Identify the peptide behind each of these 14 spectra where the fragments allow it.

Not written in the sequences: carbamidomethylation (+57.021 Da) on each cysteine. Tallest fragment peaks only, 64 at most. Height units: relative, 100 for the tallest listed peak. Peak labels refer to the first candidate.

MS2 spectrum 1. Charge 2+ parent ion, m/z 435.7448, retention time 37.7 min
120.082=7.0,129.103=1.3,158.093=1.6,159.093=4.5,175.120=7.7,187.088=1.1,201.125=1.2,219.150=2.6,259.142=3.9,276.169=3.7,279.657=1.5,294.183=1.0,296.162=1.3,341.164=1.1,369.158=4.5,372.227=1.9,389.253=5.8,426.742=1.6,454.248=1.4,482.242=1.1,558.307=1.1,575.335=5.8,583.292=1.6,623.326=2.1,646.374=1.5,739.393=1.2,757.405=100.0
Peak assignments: 175.120: y1 +R, 276.169: y2 +T, 389.253: y3 +L, 575.335: y4 +W, 646.374: y5 +A, 757.405: y6 +Q(-nh3), 296.162: b3 +LQ(-nh3)A, 482.242: b4 +W, 158.093: y1-NH3, 259.142: y2-NH3, 372.227: y3-NH3, 558.307: y4-NH3, 279.657: y4-NH3++, 739.393: y6-H2O, 454.248: a4, 426.742: parent-H2O++, 369.158: int Q(-nh3)AW, 159.093: W immonium
Proposed peptide: LQ(-nh3)AWLTR
Match confidence: leaning, 75%

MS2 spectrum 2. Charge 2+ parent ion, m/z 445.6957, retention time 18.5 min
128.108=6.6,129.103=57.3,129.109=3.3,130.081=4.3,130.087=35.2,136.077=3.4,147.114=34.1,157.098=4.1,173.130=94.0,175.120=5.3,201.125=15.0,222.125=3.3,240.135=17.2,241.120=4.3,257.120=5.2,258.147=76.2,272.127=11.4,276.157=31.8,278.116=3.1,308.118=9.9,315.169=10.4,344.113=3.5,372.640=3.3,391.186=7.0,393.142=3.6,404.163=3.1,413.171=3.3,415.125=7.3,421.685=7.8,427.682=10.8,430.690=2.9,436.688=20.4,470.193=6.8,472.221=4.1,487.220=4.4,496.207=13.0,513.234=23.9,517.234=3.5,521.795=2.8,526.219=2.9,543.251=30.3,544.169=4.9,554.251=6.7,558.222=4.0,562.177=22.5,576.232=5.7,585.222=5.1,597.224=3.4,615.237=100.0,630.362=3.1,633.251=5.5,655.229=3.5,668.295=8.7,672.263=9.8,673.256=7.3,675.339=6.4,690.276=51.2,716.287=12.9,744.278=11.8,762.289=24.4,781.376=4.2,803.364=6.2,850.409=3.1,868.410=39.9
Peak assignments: 147.114: y1 +K, 276.157: y2 +E, 413.171: y3 +D(na), 576.232: y4 +Y, 690.276: y5 +N, 803.364: y6 +I, 201.125: b2 +SI, 315.169: b3 +N, 615.237: b5 +YD(na), 129.103: y1-H2O, 130.087: y1-NH3, 258.147: y2-H2O, 558.222: y4-H2O, 672.263: y5-H2O, 673.256: y5-NH3, 173.130: a2, 278.116: int NY, 415.125: int NYD(na), 544.169: int NYD(na)E, 136.077: Y immonium
Proposed peptide: SINYDEK with a sodium ion in place of a proton (+21.982 Da); the site is not settled
Match confidence: fairly confident, 90%

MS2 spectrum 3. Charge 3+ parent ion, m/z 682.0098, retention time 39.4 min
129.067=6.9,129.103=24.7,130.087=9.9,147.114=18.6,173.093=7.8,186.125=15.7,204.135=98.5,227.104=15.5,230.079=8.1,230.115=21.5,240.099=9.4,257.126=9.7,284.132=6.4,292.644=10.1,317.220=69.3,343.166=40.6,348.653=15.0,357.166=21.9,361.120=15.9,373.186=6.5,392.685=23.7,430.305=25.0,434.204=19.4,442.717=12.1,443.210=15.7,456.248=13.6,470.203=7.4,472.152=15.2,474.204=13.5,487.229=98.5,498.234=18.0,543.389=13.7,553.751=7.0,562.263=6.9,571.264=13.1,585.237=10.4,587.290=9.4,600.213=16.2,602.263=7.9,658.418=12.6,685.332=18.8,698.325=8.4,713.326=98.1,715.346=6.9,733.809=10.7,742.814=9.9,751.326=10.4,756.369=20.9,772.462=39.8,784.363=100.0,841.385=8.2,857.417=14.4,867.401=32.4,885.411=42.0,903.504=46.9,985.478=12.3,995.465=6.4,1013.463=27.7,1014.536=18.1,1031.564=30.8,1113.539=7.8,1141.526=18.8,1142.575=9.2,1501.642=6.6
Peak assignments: 147.114: y1 +K, 204.135: y2 +G, 317.220: y3 +I, 430.305: y4 +I, 543.389: y5 +L, 658.418: y6 +D, 772.462: y7 +N, 903.504: y8 +M, 1031.564: y9 +Q, 373.186: b3 +TRD, 487.229: b4 +N, 292.644: b5++ +P, 713.326: b6 +E, 357.166: b6++, 784.363: b7 +A, 392.685: b7++, 885.411: b8 +T, 443.210: b8++, 1013.463: b9 +Q, 1141.526: b10 +Q, 571.264: b10++, 1501.642: b13 +MND, 751.326: b13++, 129.103: y1-H2O, 130.087: y1-NH3, 186.125: y2-H2O, 1014.536: y9-NH3, 470.203: b4-NH3, 284.132: b5-NH3++, 348.653: b6-NH3++, 867.401: b8-H2O, 434.204: b8-H2O++, 995.465: b9-H2O, 498.234: b9-H2O++, 562.263: b10-H2O++, 742.814: b13-NH3++, 685.332: a6, 756.369: a7, 857.417: a8, 985.478: a9, 1113.539: a10, 173.093: int AT, 227.104: int PE, 230.079: int DN, 230.115: int TQ, 257.126: int QQ, 343.166: int NDL, 361.120: int MND, 456.248: int NDLI, 474.204: int MNDL
Proposed peptide: TRDNPEATQQMNDLIIGK
Match confidence: confident, 99%
Mass error: +1.0 ppm

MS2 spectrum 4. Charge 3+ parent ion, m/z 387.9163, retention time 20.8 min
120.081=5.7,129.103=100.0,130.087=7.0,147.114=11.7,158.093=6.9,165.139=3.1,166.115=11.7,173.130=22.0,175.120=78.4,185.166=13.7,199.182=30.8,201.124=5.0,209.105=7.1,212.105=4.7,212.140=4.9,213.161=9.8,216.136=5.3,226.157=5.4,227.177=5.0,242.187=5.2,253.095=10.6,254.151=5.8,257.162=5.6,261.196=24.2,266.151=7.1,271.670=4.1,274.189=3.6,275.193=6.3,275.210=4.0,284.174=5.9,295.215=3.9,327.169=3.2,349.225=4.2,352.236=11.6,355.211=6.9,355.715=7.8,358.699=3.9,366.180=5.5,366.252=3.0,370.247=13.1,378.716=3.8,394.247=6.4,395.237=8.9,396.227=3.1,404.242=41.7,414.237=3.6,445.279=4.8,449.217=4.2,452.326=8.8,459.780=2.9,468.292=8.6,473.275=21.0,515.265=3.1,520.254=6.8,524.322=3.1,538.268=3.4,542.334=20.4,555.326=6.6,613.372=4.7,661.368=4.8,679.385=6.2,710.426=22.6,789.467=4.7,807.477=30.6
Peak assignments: 147.114: y1 +K, 275.210: y2 +K, 445.279: y4 +T(-h2o)S, 542.334: y5 +P, 271.670: y5++, 613.372: y6 +A, 710.426: y7 +P, 355.715: y7++, 807.477: y8 +P, 404.242: y8++, 468.292: y9++ +K, 227.177: b2 +LI, 452.326: b4 +KP, 275.193: b5++ +P, 129.103: y1-H2O, 130.087: y1-NH3, 524.322: y5-H2O, 789.467: y8-H2O, 395.237: y8-H2O++, 459.780: y9-NH3++, 199.182: a2, 266.151: int PPA, 394.247: int KPPA, 396.227: int PT(-h2o)SK
Proposed peptide: LIKPPAPT(-h2o)SKK
Match confidence: tentative, 60%
Next best: LIKPPAPTS(-h2o)KK [doubtful, 30%]
Too few site-determining ions to place the modification firmly.

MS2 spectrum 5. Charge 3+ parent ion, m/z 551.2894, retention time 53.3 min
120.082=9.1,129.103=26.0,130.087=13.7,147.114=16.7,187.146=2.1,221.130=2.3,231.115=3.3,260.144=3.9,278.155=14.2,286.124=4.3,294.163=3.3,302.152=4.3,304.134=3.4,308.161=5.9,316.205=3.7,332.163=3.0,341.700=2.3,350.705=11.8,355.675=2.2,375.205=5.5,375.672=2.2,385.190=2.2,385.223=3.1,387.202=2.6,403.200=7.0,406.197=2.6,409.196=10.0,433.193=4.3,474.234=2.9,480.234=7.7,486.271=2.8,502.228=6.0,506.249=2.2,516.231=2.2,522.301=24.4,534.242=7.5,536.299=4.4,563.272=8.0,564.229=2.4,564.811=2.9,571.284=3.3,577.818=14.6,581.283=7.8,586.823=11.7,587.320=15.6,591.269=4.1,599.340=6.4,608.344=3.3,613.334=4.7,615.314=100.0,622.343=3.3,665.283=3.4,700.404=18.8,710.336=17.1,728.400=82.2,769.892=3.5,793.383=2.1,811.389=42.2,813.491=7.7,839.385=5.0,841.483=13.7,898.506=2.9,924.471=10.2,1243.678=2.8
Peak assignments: 147.114: y1 +K, 278.155: y2 +M, 409.196: y3 +M, 480.234: y4 +A, 563.272: y5 +T(-h2o), 710.336: y6 +F, 355.675: y6++, 811.389: y7 +T, 406.197: y7++, 924.471: y8 +I, 769.892: y13++, 385.223: b3 +LDR, 486.271: b4 +T, 615.314: b5 +E, 308.161: b5++, 728.400: b6 +I, 841.483: b7 +I, 586.823: b10++ +TFT(-h2o), 1243.678: b11 +A, 622.343: b11++, 129.103: y1-H2O, 130.087: y1-NH3, 260.144: y2-H2O, 793.383: y7-H2O, 536.299: b9-H2O++, 577.818: b10-H2O++, 613.334: b11-H2O++, 587.320: a5, 700.404: a6, 813.491: a7, 231.115: int FT(-h2o), 286.124: int T(-h2o)AM, 302.152: int FT(-h2o)A, 332.163: int TFT(-h2o), 387.202: int RTE, 403.200: int TFT(-h2o)A, 433.193: int FT(-h2o)AM, 502.228: int DRTE, 120.082: F immonium
Proposed peptide: LDRTEIITFT(-h2o)AMMK
Match confidence: tentative, 40%
Next best: LDRTEIIT(-h2o)FTAMMK [doubtful, 25%]
Too few site-determining ions to place the modification firmly.

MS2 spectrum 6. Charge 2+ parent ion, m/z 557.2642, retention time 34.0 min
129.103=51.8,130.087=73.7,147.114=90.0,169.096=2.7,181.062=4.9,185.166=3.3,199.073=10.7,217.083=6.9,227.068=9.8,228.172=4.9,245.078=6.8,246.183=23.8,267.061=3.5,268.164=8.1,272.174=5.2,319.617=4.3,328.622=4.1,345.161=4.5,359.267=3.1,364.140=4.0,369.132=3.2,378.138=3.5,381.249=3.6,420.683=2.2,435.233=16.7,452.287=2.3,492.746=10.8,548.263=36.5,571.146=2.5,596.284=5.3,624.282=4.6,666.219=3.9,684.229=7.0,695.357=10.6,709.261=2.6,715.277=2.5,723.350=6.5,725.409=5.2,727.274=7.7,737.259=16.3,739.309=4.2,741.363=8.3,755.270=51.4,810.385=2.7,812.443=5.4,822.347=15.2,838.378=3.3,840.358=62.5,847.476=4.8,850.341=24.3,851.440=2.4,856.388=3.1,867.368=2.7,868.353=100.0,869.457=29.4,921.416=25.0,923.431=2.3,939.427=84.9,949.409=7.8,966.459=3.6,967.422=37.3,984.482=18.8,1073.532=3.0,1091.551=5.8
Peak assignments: -
Proposed peptide: unidentified

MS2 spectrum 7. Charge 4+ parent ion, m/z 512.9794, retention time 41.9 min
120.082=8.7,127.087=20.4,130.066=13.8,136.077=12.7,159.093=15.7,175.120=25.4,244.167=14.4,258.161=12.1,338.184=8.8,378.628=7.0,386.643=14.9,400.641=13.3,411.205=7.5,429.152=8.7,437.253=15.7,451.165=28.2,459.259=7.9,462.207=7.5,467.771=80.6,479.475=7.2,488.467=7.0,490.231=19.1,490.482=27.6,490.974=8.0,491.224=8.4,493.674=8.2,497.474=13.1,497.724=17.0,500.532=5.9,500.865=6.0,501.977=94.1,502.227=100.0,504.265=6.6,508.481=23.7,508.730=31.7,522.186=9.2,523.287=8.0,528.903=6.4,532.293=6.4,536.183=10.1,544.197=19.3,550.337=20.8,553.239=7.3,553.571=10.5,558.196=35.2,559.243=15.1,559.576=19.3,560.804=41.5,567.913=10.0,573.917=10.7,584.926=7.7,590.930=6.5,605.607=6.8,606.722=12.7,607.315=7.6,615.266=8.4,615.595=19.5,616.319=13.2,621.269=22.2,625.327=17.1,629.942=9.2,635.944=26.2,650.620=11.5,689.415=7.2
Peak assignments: 175.120: y1 +R, 338.184: y2 +Y, 437.253: y3 +V, 550.337: y4 +I, 467.771: y7++ +PMR, 532.293: y8++ +E, 560.804: y9++ +G, 650.620: y15+++, 689.415: y5-NH3, 459.259: y7-NH3++, 523.287: y8-H2O++, 258.161: a2, 508.481: parent-H2O++++, 508.730: parent-NH3++++, 136.077: Y immonium, 159.093: W immonium
Proposed peptide: VWCTTNEGEPMRIVYR plus a calcium ion in place of two protons (+37.947 Da), site not determined
Match confidence: fairly confident, 90%

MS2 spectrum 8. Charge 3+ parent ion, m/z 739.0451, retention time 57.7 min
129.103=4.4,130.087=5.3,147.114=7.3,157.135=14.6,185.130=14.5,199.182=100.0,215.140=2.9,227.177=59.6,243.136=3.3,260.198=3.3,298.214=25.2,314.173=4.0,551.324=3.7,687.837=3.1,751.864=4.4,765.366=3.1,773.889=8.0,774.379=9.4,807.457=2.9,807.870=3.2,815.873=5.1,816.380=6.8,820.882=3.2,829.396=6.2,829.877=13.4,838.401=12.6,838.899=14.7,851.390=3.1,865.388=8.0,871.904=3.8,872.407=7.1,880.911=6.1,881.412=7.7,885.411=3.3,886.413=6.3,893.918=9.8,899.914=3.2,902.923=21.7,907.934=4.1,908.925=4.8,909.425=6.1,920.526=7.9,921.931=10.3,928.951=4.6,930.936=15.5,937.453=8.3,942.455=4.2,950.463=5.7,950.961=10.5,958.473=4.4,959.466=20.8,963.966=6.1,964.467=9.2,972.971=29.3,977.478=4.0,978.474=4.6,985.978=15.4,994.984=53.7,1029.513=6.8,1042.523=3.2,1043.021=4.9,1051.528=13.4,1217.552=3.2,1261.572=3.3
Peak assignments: 147.114: y1 +K, 260.198: y2 +L, 551.324: y5 +GYA, 920.526: y8 +LQQ, 1261.572: y11 +STD(ca), 687.837: y12++ +L, 838.401: y15++ +EAT, 902.923: y16++ +E, 959.466: y17++ +L, 994.984: y18++ +A, 1051.528: y19++ +L, 227.177: b2 +LL, 298.214: b3 +A, 129.103: y1-H2O, 130.087: y1-NH3, 765.366: y14-NH3++, 829.396: y15-H2O++, 893.918: y16-H2O++, 950.463: y17-H2O++, 950.961: y17-NH3++, 985.978: y18-H2O++, 1042.523: y19-H2O++, 1043.021: y19-NH3++, 199.182: a2, 157.135: int LA-CO, 185.130: int LA, 215.140: int TL, 243.136: int LE, 314.173: int ALE, 838.899: y15++ isotope
Proposed peptide: LLALEEATLSTDLQQGYALK with a calcium ion in place of two protons (+37.947 Da) (unlocalised)
Match confidence: fairly confident, 90%

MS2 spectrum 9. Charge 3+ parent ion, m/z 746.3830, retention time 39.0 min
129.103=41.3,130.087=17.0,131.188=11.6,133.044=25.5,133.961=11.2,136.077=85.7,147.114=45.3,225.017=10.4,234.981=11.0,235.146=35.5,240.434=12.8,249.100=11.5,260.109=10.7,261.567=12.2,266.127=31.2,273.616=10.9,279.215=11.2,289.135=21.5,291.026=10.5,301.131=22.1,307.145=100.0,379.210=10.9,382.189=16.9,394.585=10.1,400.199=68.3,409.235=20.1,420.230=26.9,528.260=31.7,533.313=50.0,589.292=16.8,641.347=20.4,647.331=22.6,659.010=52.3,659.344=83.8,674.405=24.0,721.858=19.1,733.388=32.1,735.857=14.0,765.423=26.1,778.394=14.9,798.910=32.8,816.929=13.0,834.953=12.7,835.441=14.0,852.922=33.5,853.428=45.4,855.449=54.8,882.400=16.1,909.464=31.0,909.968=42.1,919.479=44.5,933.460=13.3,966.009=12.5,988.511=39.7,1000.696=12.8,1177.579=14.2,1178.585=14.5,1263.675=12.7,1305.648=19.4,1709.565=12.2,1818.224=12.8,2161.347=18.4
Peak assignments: 147.114: y1 +K, 307.145: y2 +C, 420.230: y3 +L, 533.313: y4 +L, 733.388: y12++, 798.910: y13++ +M, 855.449: y14++ +L, 919.479: y15++ +Q, 659.010: y16+++ +H, 400.199: b3 +VYH, 528.260: b4 +Q, 641.347: b5 +L, 852.922: b14++, 909.464: b15++ +L, 966.009: b16++ +L, 129.103: y1-H2O, 130.087: y1-NH3, 289.135: y2-H2O, 382.189: b3-H2O, 235.146: a2, 266.127: int HQ, 301.131: int YH, 379.210: int HQL, 133.044: C(cam) immonium, 136.077: Y immonium, 659.344: y16+++ isotope, 853.428: b14++ isotope, 909.968: b15++ isotope
Proposed peptide: VYHQLMGHRPQLEN(deam)LLCK
Match confidence: fairly confident, 85%
Next best: VYHQLMGHRPQ(deam)LENLLCK [doubtful, 5%]
Too few site-determining ions to place the modification firmly.
Mass error: +1.2 ppm

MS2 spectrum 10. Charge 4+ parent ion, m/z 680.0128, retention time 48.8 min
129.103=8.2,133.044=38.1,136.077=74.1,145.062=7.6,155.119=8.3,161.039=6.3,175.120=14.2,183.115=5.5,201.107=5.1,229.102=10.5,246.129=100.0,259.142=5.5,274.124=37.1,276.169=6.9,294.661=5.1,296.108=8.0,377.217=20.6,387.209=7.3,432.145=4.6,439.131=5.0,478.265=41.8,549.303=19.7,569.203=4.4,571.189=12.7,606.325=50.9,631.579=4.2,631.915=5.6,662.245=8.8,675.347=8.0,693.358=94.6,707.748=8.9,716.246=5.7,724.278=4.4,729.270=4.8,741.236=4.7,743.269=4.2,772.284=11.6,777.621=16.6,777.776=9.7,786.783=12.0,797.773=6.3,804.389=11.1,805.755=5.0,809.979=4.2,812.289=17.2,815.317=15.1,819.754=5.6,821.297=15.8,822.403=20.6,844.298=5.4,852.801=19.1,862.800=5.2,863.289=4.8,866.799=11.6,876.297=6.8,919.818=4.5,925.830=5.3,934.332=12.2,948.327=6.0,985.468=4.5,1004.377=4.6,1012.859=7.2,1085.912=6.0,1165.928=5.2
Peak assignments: 175.120: y1 +R, 276.169: y2 +T, 377.217: y3 +T, 478.265: y4 +T, 549.303: y5 +A, 606.325: y6 +G, 693.358: y7 +S, 822.403: y8 +E, 985.468: y9 +Y, 1004.377: y17++, 1085.912: y18++ +Y, 1165.928: y19++ +C, 274.124: b2 +CL, 387.209: b3 +I, 259.142: y2-NH3, 294.661: y6-H2O++, 675.347: y7-H2O, 804.389: y8-H2O, 133.044: a1, 246.129: a2, 145.062: int SG, 439.131: int CYD, 136.077: Y immonium
Proposed peptide: CLICYDYDLCASCYESGATTTR with a calcium ion in place of two protons (+37.947 Da); the site is not settled
Match confidence: fairly confident, 90%

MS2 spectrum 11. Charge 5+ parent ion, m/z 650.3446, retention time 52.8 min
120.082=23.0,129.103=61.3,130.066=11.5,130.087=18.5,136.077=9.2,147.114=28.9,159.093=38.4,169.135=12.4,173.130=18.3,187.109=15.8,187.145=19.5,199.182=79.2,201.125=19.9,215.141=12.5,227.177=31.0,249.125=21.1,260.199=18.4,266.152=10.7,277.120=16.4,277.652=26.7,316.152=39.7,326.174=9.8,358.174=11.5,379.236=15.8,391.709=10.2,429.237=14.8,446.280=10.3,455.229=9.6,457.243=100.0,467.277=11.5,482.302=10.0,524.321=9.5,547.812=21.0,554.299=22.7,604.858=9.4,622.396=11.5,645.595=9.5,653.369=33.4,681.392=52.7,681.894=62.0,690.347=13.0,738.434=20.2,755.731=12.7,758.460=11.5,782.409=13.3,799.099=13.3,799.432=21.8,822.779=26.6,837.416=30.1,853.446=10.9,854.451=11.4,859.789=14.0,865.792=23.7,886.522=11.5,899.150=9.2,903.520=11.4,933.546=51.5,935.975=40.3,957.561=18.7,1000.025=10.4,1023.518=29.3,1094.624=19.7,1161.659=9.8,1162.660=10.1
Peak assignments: 147.114: y1 +K, 260.199: y2 +L, 446.280: y3 +W, 758.460: y6 +AQL, 886.522: y7 +Q, 957.561: y8 +A, 1094.624: y9 +H, 547.812: y9++, 935.975: y15++, 1000.025: y16++ +K, 799.099: y20+++, 822.779: y21+++ +A, 865.792: y22+++ +E, 358.174: b3 +NKD, 457.243: b4 +V, 554.299: b5 +P, 277.652: b5++, 653.369: b6 +V, 782.409: b7 +E, 391.709: b7++, 853.446: b8 +A, 854.451: b23+++, 129.103: y1-H2O, 130.087: y1-NH3, 326.174: int PVE, 136.077: Y immonium, 159.093: W immonium, 799.432: y20+++ isotope
Proposed peptide: NKDVPVEALTT(-h2o)VKPYCNEIHAQAQLWLK
Match confidence: tentative, 45%
Next best: NKDVPVEALT(-h2o)TVKPYCNEIHAQAQLWLK [tentative, 45%]
Too few site-determining ions to place the modification firmly.

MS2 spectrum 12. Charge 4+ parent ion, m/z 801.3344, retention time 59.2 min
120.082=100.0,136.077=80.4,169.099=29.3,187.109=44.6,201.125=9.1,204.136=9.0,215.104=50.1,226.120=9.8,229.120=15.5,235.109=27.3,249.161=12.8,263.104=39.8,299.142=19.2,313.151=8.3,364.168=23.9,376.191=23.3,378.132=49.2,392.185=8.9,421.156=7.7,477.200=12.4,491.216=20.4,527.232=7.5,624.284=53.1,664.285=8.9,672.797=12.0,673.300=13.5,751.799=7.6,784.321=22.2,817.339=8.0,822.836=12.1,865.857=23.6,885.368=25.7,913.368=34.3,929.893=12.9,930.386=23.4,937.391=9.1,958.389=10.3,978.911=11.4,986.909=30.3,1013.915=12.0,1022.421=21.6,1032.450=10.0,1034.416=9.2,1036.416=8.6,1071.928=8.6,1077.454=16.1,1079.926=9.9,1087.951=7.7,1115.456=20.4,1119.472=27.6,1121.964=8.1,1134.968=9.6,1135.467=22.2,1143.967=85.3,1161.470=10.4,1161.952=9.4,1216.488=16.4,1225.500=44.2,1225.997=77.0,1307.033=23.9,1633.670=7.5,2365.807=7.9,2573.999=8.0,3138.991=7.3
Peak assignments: 204.136: y2 +GK, 364.168: y3 +C, 527.232: y4 +Y, 624.284: y5 +P, 784.321: y6 +C, 885.368: y7 +T, 1032.450: y8 +F, 1119.472: y9 +S, 672.797: y11++ +PQ, 913.368: y15++, 986.909: y16++ +F, 1022.421: y17++ +A, 1115.456: y19++ +GE, 1143.967: y20++ +G, 1225.500: y21++ +Y, 1307.033: y22++ +Y, 215.104: b2 +VD, 477.200: b4 +FD, 664.285: y11-NH3++, 1013.915: y17-NH3++, 1134.968: y20-H2O++, 1135.467: y20-NH3++, 1216.488: y21-H2O++, 187.109: a2, 201.125: int DL-CO, 226.120: int QP, 229.120: int DL, 235.109: int FS, 263.104: int DF, 313.151: int PQS, 376.191: int FDL, 378.132: int DFD, 392.185: int DLY, 421.156: int CPY, 491.216: int DFDL, 120.082: F immonium, 136.077: Y immonium, 673.300: y11++ isotope, 1225.997: y21++ isotope
Proposed peptide: VDFDLYYGGEAFSVEQPQSFTCPYCGK + a calcium ion in place of two protons (+37.947 Da) (site open)
Match confidence: fairly confident, 90%

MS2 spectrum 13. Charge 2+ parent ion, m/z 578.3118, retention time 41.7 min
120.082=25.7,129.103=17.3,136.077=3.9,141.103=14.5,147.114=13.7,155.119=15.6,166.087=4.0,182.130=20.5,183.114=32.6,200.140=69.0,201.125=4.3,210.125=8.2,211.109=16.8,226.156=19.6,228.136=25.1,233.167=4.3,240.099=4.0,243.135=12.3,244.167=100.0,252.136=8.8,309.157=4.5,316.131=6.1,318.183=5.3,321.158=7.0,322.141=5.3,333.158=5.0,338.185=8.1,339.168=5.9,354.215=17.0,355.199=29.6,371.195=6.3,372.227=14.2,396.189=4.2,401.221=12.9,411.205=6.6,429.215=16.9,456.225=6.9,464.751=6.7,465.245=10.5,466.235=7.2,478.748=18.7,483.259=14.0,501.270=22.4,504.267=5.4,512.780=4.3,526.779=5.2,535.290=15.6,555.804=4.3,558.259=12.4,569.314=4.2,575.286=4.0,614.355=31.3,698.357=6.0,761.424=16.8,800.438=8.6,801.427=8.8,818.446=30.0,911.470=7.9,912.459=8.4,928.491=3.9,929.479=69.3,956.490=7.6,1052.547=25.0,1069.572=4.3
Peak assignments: -
Proposed peptide: unknown

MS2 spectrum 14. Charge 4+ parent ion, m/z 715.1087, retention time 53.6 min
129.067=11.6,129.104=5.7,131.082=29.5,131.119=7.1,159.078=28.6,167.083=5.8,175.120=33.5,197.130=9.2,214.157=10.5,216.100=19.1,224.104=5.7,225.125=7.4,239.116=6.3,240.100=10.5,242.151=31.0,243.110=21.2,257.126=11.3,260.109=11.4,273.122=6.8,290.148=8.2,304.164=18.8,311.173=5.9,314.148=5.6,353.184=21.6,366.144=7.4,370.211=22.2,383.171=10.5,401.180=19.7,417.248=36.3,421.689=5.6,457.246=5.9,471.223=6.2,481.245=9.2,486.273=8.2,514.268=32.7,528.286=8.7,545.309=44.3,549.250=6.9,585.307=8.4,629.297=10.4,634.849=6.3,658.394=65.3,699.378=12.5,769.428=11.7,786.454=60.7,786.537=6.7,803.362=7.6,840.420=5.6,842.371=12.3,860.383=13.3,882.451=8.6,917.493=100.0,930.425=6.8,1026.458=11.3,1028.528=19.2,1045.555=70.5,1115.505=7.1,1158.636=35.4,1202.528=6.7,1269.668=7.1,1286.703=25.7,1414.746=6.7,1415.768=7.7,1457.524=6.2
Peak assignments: 175.120: y1 +R, 304.164: y2 +E, 417.248: y3 +L, 545.309: y4 +Q, 658.394: y5 +L, 786.454: y6 +Q, 917.493: y7 +M, 1045.555: y8 +Q, 1158.636: y9 +L, 1286.703: y10 +Q, 1414.746: y11 +Q, 159.078: b2 +SA, 216.100: b3 +G, 273.122: b4 +G, 401.180: b5 +Q, 514.268: b6 +L, 629.297: b7 +N(deam), 803.362: b9 +SS, 860.383: b10 +G, 1115.505: b13 +PSA, 1202.528: b14 +S, 528.286: y4-NH3, 769.428: y6-NH3, 1028.528: y8-NH3, 1269.668: y10-NH3, 634.849: y10-H2O++, 383.171: b5-H2O, 842.371: b10-H2O, 1026.458: b12-H2O, 131.082: a2, 486.273: a6, 129.067: int AG, 214.157: int QL-CO, 242.151: int QL, 243.110: int GGQ, 257.126: int QQ, 260.109: int QM, 314.148: int AGGQ, 370.211: int QLQ, 457.246: int SQLQ, 471.223: int PSASQ
Proposed peptide: SAGGQLN(deam)SSGPSASQLQQLQMQLQLER
Match confidence: confident, 98%
Mass error: +0.7 ppm

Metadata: Protease used: trypsin. Precursors were fragmented using HCD; instrument: Orbitrap Exploris 480.